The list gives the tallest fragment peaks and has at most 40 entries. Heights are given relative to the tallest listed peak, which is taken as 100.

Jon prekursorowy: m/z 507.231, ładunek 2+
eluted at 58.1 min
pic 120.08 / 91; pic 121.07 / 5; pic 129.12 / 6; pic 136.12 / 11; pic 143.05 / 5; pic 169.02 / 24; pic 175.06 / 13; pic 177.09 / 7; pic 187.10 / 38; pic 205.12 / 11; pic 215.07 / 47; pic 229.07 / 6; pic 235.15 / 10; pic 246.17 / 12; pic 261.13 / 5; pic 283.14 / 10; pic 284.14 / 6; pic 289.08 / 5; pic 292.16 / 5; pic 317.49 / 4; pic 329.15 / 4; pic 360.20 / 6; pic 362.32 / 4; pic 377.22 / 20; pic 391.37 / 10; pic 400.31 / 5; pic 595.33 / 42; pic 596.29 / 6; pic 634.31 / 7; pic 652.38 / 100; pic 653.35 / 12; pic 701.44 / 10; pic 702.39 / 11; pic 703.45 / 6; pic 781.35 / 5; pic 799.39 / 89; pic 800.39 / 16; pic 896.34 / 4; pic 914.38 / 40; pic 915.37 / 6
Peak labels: imm. F = 120.08, y1 = 175.06, a2 = 187.10, b2 = 215.07, y2-NH3 = 229.07, y2 = 246.17, y3-NH3 = 360.20, b3 = 362.32, y3 = 377.22, y7-H2O 2+ = 391.37, y7 2+ = 400.31, y5 = 595.33, y5 isotope = 596.29, y6-H2O = 634.31, y6 = 652.38, y6 isotope = 653.35, y7-H2O = 781.35, y7 = 799.39, y7 isotope = 800.39, y8-H2O = 896.34, y8 = 914.38, y8 isotope = 915.37
Proposed peptides:
  VDFGSMMAR - 0.99
Intensity explained: 80%
Bond coverage: 7 of 8
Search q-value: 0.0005
Measured neutral mass: 1012.447 Da

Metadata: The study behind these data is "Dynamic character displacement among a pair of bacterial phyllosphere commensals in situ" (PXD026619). Organisms in this study: Rhizobium sp. Leaf68 and Sphingomonas sp. Leaf257. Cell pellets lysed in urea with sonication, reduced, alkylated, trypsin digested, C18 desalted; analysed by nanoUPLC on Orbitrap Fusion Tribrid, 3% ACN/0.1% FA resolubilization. Peptides were generated by digestion with trypsin. The fragmentation method was HCD, and the measurements were made on Orbitrap Fusion. MS2 resolution: low (0.5 m/z tolerance).